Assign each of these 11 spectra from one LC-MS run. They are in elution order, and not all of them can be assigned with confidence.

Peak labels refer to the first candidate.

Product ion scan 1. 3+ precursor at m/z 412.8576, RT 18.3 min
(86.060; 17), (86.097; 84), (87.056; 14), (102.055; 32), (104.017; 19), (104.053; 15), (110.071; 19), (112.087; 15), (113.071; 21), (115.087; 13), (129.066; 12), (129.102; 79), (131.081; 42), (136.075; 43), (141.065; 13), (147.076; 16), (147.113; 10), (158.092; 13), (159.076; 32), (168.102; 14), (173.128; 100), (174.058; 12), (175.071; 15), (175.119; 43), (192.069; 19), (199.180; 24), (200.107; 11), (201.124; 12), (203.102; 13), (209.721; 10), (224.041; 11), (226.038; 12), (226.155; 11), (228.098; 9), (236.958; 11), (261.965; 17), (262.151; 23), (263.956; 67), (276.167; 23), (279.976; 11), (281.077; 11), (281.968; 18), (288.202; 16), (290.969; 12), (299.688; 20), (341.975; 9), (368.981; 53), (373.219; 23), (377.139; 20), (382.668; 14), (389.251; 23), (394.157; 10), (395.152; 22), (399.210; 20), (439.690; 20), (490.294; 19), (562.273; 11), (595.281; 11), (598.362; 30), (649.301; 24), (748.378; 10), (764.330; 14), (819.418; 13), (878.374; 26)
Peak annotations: 175.12 is y1, 262.15 is y2, 399.21 is y3, 200.11 is y3 2+, 562.27 is y4, 649.30 is y5, 764.33 is y6, 382.67 is y6 2+, 878.37 is y7, 439.69 is y7 2+, 159.08 is b2, 158.09 is y1-NH3, 141.07 is b2-H2O, 228.10 is b3-H2O, 131.08 is a2, 86.10 is immonium L/I, 87.06 is immonium N, 110.07 is immonium H, 112.09 is immonium R-NH3, 136.08 is immonium Y
Interpretation: GTSLNDSYHSR [99%]

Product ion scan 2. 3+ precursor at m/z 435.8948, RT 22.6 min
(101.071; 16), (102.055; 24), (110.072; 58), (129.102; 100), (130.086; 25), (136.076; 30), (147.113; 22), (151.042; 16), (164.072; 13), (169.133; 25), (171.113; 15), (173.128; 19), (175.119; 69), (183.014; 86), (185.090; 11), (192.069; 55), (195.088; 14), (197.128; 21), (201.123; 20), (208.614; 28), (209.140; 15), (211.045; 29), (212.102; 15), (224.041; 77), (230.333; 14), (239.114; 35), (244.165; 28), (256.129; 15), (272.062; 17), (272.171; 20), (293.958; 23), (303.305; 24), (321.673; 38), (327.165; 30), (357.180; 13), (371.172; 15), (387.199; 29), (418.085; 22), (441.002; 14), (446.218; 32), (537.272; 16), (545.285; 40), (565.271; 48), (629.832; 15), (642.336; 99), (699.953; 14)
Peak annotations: 175.12 is y1, 272.17 is y2, 446.22 is y3, 545.29 is y4, 642.34 is y5, 321.67 is y5 2+, 239.11 is b2, 212.10 is b4 2+, 565.27 is b6, 256.13 is internal-PSA, 327.17 is internal-PSAA, 371.17 is internal-PVC[+71.0371], 110.07 is immonium H
Interpretation: THPSAAVPVC[+71.0371]PR [99%]

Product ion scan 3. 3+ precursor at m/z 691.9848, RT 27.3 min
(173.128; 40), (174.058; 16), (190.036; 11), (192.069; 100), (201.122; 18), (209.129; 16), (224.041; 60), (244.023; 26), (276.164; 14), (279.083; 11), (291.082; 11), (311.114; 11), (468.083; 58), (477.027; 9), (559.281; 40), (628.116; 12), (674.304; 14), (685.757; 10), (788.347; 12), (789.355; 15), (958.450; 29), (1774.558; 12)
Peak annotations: 276.16 is y2, 559.28 is y5, 674.30 is y6, 788.35 is y7, 958.45 is y9, 201.12 is b2, 173.13 is a2
Interpretation: TVGSGSGDQGGNVGLNDGPETR [90%]

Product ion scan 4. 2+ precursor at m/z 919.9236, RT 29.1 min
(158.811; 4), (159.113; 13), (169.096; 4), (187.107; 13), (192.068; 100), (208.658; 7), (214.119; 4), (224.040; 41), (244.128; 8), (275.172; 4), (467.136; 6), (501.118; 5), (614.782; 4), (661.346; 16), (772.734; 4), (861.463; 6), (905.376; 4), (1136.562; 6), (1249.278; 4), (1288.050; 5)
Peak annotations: 275.17 is y2, 661.35 is y6, 861.46 is y8, 1136.56 is y10, 187.11 is b2, 244.13 is b3, 169.10 is b2-H2O, 159.11 is a2
Interpretation: SVGADGTDC[+71.0371]TSIGTVEQK [90%]

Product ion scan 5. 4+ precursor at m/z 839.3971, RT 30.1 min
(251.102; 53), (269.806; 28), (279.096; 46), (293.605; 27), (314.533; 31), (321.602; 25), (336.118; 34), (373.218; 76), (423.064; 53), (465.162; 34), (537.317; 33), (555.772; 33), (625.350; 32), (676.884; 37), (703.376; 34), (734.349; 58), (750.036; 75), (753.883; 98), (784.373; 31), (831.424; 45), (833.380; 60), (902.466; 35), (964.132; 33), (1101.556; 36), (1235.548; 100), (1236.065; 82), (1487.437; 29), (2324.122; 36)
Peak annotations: 703.38 is y6, 831.42 is y7, 902.47 is y8, 1101.56 is y10, 964.13 is y29 3+, 279.10 is b2, 336.12 is b3, 465.16 is b4, 251.10 is a2
Interpretation: DYGEPGPSSGAGSPYGRPAQPPQAQAQTAQQQK [60%]

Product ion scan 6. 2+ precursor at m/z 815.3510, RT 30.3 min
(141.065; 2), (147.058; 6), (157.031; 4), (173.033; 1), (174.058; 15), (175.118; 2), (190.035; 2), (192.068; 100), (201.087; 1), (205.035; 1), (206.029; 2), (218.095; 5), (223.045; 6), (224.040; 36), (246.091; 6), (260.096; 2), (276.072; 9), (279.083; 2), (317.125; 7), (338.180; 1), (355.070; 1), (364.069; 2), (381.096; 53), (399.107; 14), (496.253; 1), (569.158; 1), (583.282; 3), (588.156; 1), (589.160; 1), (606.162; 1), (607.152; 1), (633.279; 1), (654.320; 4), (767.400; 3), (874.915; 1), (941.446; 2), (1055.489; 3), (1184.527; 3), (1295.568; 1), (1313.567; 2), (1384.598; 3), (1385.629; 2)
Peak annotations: 175.12 is y1, 338.18 is y2, 496.25 is y4, 583.28 is y5, 654.32 is y6, 767.40 is y7, 941.45 is y8, 1055.49 is y9, 1184.53 is y10, 1313.57 is y11, 1384.60 is y12, 246.09 is b2, 317.13 is b3, 1295.57 is y11-H2O, 147.06 is a1, 218.10 is a2
Interpretation: C[+71.0371]AAEENC[+71.0371]LASSAYR [99%]

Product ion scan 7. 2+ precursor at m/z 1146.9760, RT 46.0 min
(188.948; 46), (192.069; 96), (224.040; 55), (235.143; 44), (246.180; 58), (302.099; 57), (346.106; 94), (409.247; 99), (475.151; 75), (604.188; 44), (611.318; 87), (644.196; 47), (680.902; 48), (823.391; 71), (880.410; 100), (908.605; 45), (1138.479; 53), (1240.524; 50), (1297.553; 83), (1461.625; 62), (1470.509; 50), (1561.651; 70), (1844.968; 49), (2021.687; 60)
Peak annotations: 246.18 is y2, 409.25 is y3, 611.32 is y5, 823.39 is y7, 880.41 is y8, 1240.52 is y11, 1297.55 is y12, 1561.65 is y14, 346.11 is b3, 475.15 is b4, 604.19 is b5, 1138.48 is prec-NH3 2+
Interpretation: [+42.0106]-MDGEEKTYGGC[+71.0371]EGPDAMYVK [99%]

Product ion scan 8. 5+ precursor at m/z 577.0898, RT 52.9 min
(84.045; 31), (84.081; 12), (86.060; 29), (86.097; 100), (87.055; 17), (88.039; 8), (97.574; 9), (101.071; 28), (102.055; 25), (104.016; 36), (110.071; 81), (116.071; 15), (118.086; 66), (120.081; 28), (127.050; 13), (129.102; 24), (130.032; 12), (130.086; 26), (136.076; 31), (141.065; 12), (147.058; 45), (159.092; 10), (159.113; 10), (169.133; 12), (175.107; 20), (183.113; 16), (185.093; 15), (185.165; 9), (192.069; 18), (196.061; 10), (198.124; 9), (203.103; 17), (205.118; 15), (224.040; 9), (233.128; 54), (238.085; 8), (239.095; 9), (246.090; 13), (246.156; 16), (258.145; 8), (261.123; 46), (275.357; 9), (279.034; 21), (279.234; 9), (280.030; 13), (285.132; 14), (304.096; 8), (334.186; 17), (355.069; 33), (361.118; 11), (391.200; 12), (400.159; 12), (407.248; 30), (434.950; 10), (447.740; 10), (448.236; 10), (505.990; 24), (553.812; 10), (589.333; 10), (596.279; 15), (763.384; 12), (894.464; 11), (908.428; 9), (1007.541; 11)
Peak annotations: 118.09 is y1, 205.12 is y2, 203.10 is b2, 391.20 is b7 2+, 894.46 is b8, 447.74 is b8 2+, 1007.54 is b9, 553.81 is b10 2+, 589.33 is b11 2+, 258.15 is y3-H2O, 185.09 is b2-H2O, 763.38 is b7-H2O, 175.11 is a2, 334.19 is internal-PVH, 361.12 is internal-C[+71.0371]EG, 400.16 is internal-HFD, 596.28 is internal-PVHFD, 84.05 is immonium E-H2O, 84.08 is immonium K-NH3, 86.10 is immonium L/I, 87.06 is immonium N, 88.04 is immonium D, 101.07 is immonium Q, 102.06 is immonium E, 110.07 is immonium H, 120.08 is immonium F, 136.08 is immonium Y
Interpretation: TTQANKHIIVAC[+71.0371]EGNPYVPVHFDASV [90%]

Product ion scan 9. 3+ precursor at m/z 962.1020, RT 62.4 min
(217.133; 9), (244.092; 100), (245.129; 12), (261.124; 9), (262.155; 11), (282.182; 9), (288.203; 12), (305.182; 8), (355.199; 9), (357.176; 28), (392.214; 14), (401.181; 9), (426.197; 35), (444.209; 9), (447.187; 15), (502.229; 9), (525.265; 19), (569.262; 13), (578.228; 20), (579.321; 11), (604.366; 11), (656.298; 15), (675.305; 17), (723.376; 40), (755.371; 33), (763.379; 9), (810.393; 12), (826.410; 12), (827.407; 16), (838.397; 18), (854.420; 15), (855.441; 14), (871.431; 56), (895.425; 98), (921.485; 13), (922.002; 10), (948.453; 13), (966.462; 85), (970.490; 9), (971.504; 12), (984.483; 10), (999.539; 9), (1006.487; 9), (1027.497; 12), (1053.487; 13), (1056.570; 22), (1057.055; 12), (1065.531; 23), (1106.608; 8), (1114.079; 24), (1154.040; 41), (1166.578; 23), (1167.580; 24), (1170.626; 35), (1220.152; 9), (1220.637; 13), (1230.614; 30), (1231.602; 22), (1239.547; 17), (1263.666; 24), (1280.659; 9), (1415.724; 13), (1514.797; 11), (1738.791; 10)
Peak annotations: 810.39 is y7, 1053.49 is y9, 1239.55 is y10, 1154.04 is y21 2+, 447.19 is b4, 578.23 is b5
Interpretation: SDPFMPPSASEPLSTTWNELNYMGGR [60%]

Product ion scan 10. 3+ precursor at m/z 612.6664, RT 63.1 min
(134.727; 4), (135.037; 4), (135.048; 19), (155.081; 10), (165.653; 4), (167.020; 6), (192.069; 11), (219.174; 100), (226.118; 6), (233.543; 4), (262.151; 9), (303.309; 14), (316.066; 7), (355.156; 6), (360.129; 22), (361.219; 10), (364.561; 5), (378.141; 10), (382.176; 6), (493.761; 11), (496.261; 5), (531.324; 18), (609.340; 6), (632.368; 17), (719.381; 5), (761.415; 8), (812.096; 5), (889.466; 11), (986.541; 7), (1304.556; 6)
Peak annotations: 262.15 is y2, 361.22 is y3, 531.32 is y5, 632.37 is y6, 761.42 is y7, 889.47 is y9, 986.54 is y10, 493.76 is y10 2+, 226.12 is internal-PGA, 382.18 is internal-SFF
Interpretation: LSFFLLEPGAETGLVSR [90%]

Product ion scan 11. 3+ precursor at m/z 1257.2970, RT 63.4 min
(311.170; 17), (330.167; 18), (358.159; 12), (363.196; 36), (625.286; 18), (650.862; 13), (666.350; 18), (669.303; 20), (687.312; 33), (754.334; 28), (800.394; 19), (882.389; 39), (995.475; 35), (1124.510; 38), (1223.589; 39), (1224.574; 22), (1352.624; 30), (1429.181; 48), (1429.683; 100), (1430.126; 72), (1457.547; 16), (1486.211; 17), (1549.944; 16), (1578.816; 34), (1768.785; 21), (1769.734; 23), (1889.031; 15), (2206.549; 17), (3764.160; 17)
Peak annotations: 363.20 is y3, 625.29 is y5, 754.33 is y6, 882.39 is y7, 995.48 is y8, 1124.51 is y9, 1223.59 is y10, 1352.62 is y11, 1768.79 is y15, 1429.18 is y25 2+, 330.17 is b3, 687.31 is b6, 800.39 is b7, 1578.82 is b14, 1889.03 is b17, 669.30 is b6-H2O, 311.17 is internal-VPN, 358.16 is internal-LED, 666.35 is internal-PSRPEV, 1429.68 is y25 2+ M+1
Interpretation: LSELEDLLPSRPEVPNVIGETEEVELQEFDSTR [90%]

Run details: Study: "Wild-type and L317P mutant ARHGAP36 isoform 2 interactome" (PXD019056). Derived from Mus musculus. NIH-3T3 cells expressing LAP-tagged ARHGAP36 (24 h post-transduction) lysed; anti-GFP capture, PreScission elution, S-protein agarose purification; on-bead DTT/acrylamide reduction-alkylation and Trypsin/LysC digestion; nanoLC-MS/MS (Q Exactive HF-X or Orbitrap Fusion), Byonic search, spectral counting. Recorded for this sample: strain: NIH-3T3; material: fibroblast cells; treatment: retroviral transduction of ARHGAP36-LAP; time: 24 hours after transduction; medium: DMEM with 10% calf serum; extract: LAP tandem affinity purification (anti-GFP and S-protein beads), on-bead digest. The protease here was trypsin.